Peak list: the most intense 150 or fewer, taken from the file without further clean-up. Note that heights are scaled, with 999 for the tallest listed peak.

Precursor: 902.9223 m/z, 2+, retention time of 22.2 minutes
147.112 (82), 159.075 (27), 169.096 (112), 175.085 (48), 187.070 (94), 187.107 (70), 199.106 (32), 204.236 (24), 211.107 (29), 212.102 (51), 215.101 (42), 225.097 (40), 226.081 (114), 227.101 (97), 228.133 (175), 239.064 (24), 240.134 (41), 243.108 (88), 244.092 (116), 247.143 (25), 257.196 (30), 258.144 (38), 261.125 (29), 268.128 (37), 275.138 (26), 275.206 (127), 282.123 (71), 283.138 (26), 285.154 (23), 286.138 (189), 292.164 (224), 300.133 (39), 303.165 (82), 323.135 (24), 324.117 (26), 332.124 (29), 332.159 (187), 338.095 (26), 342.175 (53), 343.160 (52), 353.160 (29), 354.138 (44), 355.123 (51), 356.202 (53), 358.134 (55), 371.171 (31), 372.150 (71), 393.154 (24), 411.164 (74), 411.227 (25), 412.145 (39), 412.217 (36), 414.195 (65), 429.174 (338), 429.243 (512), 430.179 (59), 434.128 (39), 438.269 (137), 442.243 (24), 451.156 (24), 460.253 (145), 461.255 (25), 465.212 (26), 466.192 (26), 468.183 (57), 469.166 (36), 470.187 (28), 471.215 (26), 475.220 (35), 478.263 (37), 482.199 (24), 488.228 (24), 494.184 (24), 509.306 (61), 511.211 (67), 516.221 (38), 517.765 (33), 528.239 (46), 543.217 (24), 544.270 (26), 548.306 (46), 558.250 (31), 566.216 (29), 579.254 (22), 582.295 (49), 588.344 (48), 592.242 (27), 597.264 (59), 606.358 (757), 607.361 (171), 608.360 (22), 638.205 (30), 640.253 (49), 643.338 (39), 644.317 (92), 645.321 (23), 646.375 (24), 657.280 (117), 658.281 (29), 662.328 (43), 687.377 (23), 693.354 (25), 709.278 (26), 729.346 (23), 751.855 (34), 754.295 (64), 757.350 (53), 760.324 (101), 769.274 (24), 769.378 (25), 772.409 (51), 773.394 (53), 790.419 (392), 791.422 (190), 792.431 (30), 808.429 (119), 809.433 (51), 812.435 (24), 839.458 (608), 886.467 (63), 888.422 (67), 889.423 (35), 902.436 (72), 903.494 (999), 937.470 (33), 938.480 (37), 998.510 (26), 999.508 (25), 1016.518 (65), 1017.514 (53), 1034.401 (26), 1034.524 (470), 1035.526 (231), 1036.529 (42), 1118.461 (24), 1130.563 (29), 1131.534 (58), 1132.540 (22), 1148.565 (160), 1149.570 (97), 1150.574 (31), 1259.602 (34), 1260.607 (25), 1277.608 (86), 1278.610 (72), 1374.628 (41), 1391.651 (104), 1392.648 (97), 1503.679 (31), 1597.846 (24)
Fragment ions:
147.11  y1+ +K
275.21  y2+ +K
438.27  y3+ +Y
509.31  y4+ +A
606.36  y5+ +P
808.43  y6+ +W[+15.9949]
937.47  y7+ +E
1034.52  y8+ +P
517.77  y8++
1148.57  y9+ +N
1277.61  y10+ +E
1391.65  y11+ +N
187.07  b2+ +AD
286.14  b3+ +V
414.20  b4+ +Q
528.24  b5+ +N
657.28  b6+ +E
257.20  y2-H2O+
1016.52  y8-H2O+
1130.56  y9-H2O+
1131.53  y9-NH3+
1259.60  y10-H2O+
1374.63  y11-NH3+
268.13  b3-H2O+
511.21  b5-NH3+
640.25  b6-NH3+
754.30  b7-NH3+
159.08  a2+
258.14  a3+
332.16  internal PAY
342.18  internal VQN
343.16  internal DVQ
354.14  internal QNE-H2O
358.13  internal NEN
371.17  internal W[+15.9949]PA
372.15  internal QNE
411.16  internal PEW[+15.9949]-H2O
429.17  internal PEW[+15.9949]
460.25  internal PAYK
470.19  internal ENPE
471.22  internal VQNE
543.22  internal NPEW[+15.9949]
597.26  internal PEW[+15.9949]PA
760.32  internal PEW[+15.9949]PAY
430.18  internal PEW[+15.9949] isotope
461.26  internal PAYK isotope
607.36  y5+ isotope
608.36  y5+ 2nd isotope
658.28  b6+ isotope
809.43  y6+ isotope
938.48  y7+ isotope
1017.51  y8-H2O+ isotope
1035.53  y8+ isotope
1036.53  y8+ 2nd isotope
1132.54  y9-NH3+ isotope
1149.57  y9+ isotope
1150.57  y9+ 2nd isotope
1260.61  y10-H2O+ isotope
1278.61  y10+ isotope
1392.65  y11+ isotope
Proposed sequence: ADVQNENPEW[+15.9949]PAYKK
Chance of being right: 0.90
Mods: oxidation on W10; Calculated monoisotopic mass: 1803.8428 Da; Precursor error: -7.0 ppm; Matched intensity: 46%; Bonds covered: 13 of 14; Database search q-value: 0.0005; From protein: Xaa-Pro aminopeptidase (Fjoh_0688, A5FM47); Residues: 337-351; Taxon: Flavobacterium johnsoniae; Neutral mass: 1803.830 Da

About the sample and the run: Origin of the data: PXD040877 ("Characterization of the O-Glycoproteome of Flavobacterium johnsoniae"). The sample analysed here came from Flavobacterium johnsoniae UW101. Sample conditions: strain: UW101; material: soluble fraction; extract: SDS-PAGE gel bands, trypsin digest. Peptides were produced with trypsin as the protease. Acquisition was done on Orbitrap Fusion Lumos.